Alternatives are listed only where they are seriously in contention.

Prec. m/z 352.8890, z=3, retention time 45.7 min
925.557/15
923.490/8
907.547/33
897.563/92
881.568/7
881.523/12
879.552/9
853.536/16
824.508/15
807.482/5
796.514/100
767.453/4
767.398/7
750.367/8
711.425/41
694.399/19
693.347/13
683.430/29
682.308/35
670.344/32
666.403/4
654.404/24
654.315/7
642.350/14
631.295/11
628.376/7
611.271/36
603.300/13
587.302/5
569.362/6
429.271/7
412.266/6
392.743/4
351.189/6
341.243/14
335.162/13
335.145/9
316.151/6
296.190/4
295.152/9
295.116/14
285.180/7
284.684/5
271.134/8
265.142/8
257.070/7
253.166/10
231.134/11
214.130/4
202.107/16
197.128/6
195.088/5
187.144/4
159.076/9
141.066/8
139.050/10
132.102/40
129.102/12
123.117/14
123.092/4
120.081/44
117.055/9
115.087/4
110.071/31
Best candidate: IRVERGLTL
Match probability: 0.95
Modifications: none
Precursor mass error: +0.0 ppm
Share of listed intensity explained: 43%
Protein: Complement C1r subcomponent (C1R, P00736)
Protein positions: 224-232
Protein's organism: Homo sapiens
Residues the ladder does not order: I1-R5
Explained peaks: 132.10 y1, 253.17 b2-NH3, 654.40 b5, 683.43 a6, 694.40 b6-NH3, 711.43 b6, 796.51 a7, 807.48 b7-NH3, 824.51 b7, 897.56 a8, 907.55 b8-H2O, 925.56 b8

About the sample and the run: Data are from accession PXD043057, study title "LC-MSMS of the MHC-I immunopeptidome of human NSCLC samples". Origin (species): Homo sapiens. Conditions of this sample: material: lung tumor tissue; clinical group: non-small cell lung carcinoma; extract: MHC class I immunoprecipitation (W6/32), eluted peptides. Measurement was carried out with no protease digestion. The instrument was orbitrap.